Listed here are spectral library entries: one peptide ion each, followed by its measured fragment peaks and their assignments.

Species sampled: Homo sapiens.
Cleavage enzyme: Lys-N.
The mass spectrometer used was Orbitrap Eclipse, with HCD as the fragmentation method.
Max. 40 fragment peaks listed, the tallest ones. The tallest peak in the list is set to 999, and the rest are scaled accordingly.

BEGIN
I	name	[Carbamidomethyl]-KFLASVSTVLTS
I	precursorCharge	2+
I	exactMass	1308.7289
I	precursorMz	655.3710
120.081 : 309 <imm. F>; 129.102 : 525; 136.075 : 190; 141.102 : 321
156.077 : 103; 171.075 : 164; 186.123 : 103 <b1>; 187.143 : 185 <internal LT-CO>
189.087 : 220 <y2-H2O>; 207.098 : 648 <y2>; 215.138 : 459 <internal LT>; 229.013 : 105
229.046 : 125; 302.170 : 172 <y3-H2O>; 386.723 : 133 <b7-H2O(2+)>; 428.240 : 457
437.245 : 313 <b8-H2O(2+)>; 446.273 : 101 <b3>; 486.778 : 136 <b9-H2O(2+)>; 500.284 : 133 <b4-NH3>
517.315 : 112 <b4>; 586.334 : 123 <b5-H2O>; 587.321 : 102 <b5-NH3>; 602.849 : 105 <b11(2+)>
604.342 : 215 <b5>; 605.335 : 113; 646.365 : 84 <precursor-H2O(2+)>; 685.399 : 145 <b6-H2O>
703.414 : 348 <b6>; 766.386 : 83; 772.433 : 293 <b7-H2O>; 790.450 : 173 <b7>
855.473 : 398; 873.480 : 999 <b8-H2O>; 891.490 : 528 <b8>; 924.962 : 99
972.554 : 473 <b9-H2O>; 973.544 : 268 <b9-NH3>; 990.557 : 507 <b9>; 1103.663 : 104 <b10>
END
Conf.: very likely, 85%

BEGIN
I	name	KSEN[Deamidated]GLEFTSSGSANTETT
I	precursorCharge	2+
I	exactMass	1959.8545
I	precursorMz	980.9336
120.065 : 383 <y1>; 129.102 : 476; 185.092 : 351; 198.087 : 339 <internal NT-H2O>
203.103 : 679 <y2-H2O>; 216.096 : 430 <internal NT>; 221.112 : 949 <y2>; 229.015 : 464
229.044 : 356; 231.097 : 390 <internal TE>; 314.134 : 450; 332.147 : 411 <y3-H2O>
345.179 : 334 <b3>; 415.180 : 293 <internal EN[Deamidated]GL>; 433.193 : 458 <y4-H2O>; 446.186 : 256 <internal NTET>
460.202 : 632 <b4>; 605.248 : 288; 630.307 : 429 <b6>; 759.352 : 999 <b7>
797.348 : 321 <b16-H2O(2+)>; 797.858 : 402 <b16-NH3(2+)>; 806.376 : 275 <b16(2+)>; 806.862 : 255
807.359 : 358; 862.380 : 428 <b17-NH3(2+)>; 906.423 : 877 <b8>; 989.454 : 240 <b9-H2O>
1007.465 : 706 <b9>; 1094.498 : 433 <b10>; 1164.516 : 265 <b11-NH3>; 1181.534 : 391 <b11>
1238.546 : 403 <b12>; 1325.595 : 296 <b13>; 1326.594 : 423 <b13 13C>; 1378.617 : 318 <b14-H2O>
1379.629 : 376 <b14-H2O 13C>; 1396.630 : 705 <b14>; 1397.630 : 727 <b14 13C>; 1510.654 : 569 <b15>
END
Conf.: near certain, 98%